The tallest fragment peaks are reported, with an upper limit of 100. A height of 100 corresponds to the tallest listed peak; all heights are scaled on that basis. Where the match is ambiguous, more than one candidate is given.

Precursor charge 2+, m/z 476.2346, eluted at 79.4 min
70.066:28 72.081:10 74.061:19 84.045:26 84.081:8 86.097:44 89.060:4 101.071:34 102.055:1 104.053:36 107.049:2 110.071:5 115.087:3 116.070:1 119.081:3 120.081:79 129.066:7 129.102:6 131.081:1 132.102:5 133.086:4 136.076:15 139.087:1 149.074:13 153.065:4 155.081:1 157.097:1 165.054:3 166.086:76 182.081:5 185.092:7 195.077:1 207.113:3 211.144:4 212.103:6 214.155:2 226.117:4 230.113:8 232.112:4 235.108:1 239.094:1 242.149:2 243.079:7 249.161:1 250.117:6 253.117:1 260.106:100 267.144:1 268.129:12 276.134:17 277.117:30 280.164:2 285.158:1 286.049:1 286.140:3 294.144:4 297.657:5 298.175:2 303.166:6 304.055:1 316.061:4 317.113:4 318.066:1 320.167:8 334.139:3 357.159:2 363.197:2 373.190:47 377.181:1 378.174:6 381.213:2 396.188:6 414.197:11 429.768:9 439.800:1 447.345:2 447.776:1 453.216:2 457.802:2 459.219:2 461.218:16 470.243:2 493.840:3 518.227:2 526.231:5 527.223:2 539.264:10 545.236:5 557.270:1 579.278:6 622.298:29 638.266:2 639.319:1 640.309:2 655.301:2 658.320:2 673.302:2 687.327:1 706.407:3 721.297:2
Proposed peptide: MQIPSTQF [99%]
Elemental formula: C42H66N10O13S; Precursor error: +1.6 ppm; Bond coverage: 6 of 7; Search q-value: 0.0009; Organism: Homo sapiens; Precursor neutral mass: 950.455 Da; Stretches of unproven order: M1-Q2
What each peak is:
y1 +F	166.09
y2 +Q	294.14
y5 +PST	579.28
b2 +MQ	260.11
b3 +I	373.19
b4 +P	470.24
b5 +S	557.27
b6 +T	658.32
y2-H2O	276.13
y2-NH3	277.12
y3-H2O	377.18
b2-NH3	243.08
b4-NH3	453.22
b5-H2O	539.26
b6-H2O	640.31
a2	232.11
PS-CO internal	157.10
PS internal	185.09
IP internal	211.14
TQ-H2O internal	212.10
QI-CO internal	214.16
TQ internal	230.11
QI internal	242.15
PST-H2O internal	268.13
IPS-H2O internal	280.16
PST internal	286.14
IPS internal	298.18
PSTQ internal	414.20
imm(P)	70.07
imm(T)	74.06
imm(Q-NH3)	84.05
imm(L/I)	86.10
imm(Q)	101.07
imm(M)	104.05
imm(F)	120.08

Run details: The analysed material came from Homo sapiens. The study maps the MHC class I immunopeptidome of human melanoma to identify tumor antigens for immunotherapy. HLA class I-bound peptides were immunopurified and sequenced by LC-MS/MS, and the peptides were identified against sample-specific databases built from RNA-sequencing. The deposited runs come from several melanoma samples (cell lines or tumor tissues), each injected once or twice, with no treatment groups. Recorded for this sample: extract: MHC class I immunoprecipitated peptides. Prep note: protease digestion skipped. Spectrometer: orbitrap.